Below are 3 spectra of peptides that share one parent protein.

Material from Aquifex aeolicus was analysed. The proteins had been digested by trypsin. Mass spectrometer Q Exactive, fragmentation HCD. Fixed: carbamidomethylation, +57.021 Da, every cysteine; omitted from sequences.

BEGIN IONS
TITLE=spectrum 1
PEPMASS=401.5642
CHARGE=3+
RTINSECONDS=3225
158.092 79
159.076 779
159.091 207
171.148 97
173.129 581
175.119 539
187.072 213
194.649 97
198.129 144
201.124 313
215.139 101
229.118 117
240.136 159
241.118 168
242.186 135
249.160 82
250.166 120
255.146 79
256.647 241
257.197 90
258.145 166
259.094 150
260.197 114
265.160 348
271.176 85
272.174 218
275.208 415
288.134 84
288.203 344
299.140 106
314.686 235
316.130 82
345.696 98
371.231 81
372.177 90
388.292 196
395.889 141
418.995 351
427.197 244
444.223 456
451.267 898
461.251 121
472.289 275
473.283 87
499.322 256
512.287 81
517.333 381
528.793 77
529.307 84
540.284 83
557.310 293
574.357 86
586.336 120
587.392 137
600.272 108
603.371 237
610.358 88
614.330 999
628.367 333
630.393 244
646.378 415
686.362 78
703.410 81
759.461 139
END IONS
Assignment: KEWIEEIKK (prob. 0.99)
Peak annotations: imm W = 159.091; y3^2 = 194.649; b2-H2O = 240.136; b2-NH3 = 241.118; y4-H2O^2 = 250.166; y2-H2O = 257.197; b2 = 258.145; y2 = 275.208; y5-H2O^2 = 314.686; y6-H2O^2 = 371.231; int IEE = 372.177; y3 = 388.292; precursor-NH3^3 = 395.889; b3-NH3 = 427.197; b3 = 444.223; y4-H2O = 499.322; y4 = 517.333; b8^2 = 528.793; b4-NH3 = 540.284; b4 = 557.310; y5-H2O = 628.367; y5 = 646.378; y6 = 759.461

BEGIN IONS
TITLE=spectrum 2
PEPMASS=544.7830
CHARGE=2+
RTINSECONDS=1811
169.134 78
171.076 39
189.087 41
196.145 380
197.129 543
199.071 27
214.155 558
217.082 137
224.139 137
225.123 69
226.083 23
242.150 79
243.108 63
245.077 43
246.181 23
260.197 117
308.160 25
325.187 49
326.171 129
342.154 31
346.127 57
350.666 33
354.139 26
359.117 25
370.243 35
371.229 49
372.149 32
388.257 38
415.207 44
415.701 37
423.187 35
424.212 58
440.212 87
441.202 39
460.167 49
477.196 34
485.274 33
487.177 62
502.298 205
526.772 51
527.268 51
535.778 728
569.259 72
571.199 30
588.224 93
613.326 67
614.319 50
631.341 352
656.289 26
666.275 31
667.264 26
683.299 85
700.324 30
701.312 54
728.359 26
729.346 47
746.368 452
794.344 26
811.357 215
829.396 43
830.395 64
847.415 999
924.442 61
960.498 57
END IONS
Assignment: QITDENQIK (prob. 0.99)
Peak annotations: int TD-CO = 189.087; int TD-H2O = 199.071; a2 = 214.155; int TD = 217.082; b2-H2O = 224.139; b2-NH3 = 225.123; b2 = 242.150; int NQ = 243.108; int DE = 245.077; y2 = 260.197; b3-H2O = 325.187; b3-NH3 = 326.171; int TDE = 346.127; int ENQ-H2O = 354.139; int DEN = 359.117; y3-H2O = 370.243; y3-NH3 = 371.229; int ENQ = 372.149; y3 = 388.257; y7-H2O^2 = 415.207; y7-NH3^2 = 415.701; y7^2 = 424.212; b4-H2O = 440.212; b4-NH3 = 441.202; int TDEN = 460.167; y4-NH3 = 485.274; int DENQ = 487.177; y4 = 502.298; precursor-H2O^2 = 535.778; b5-H2O = 569.259; y5-H2O = 613.326; y5-NH3 = 614.319; y5 = 631.341; b6-H2O = 683.299; b6 = 701.312; y6-H2O = 728.359; y6-NH3 = 729.346; y6 = 746.368; b7-H2O = 811.357; y7-NH3 = 830.395; y7 = 847.415; b8-H2O = 924.442; y8 = 960.498

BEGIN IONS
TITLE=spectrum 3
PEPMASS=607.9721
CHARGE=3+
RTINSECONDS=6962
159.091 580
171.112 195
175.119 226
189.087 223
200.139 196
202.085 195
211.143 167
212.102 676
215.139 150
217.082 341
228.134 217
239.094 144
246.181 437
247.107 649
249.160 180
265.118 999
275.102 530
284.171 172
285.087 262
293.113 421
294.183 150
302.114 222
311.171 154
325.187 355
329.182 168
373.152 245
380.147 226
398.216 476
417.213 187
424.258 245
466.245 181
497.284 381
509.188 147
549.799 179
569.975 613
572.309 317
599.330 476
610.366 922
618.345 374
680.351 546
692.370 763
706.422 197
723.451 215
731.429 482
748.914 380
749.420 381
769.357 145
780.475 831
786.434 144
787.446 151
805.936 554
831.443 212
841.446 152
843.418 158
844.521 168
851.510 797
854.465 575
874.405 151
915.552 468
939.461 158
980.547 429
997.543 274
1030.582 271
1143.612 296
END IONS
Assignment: EYGLSEYEAGILVNHK (prob. 0.99)
Peak annotations: a2 = 265.118; b2-H2O = 275.102; y2 = 284.171; b2 = 293.113; int SEY = 380.147; y3 = 398.216; y4 = 497.284; int SEYE = 509.188; y10^2 = 572.309; y5 = 610.366; y12^2 = 680.351; y6-NH3 = 706.422; y6 = 723.451; y7 = 780.475; y8 = 851.510; y9 = 980.547; y10 = 1143.612

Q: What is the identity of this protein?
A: Aspartyl/glutamyl-tRNA(Asn/Gln) amidotransferase subunit B (gatB, O66766).

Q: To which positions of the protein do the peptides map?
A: KEWIEEIKK (285-293), EYGLSEYEAGILVNHK (309-324), QITDENQIK (414-422).

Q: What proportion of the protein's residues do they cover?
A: 34 of 478 residues (7%).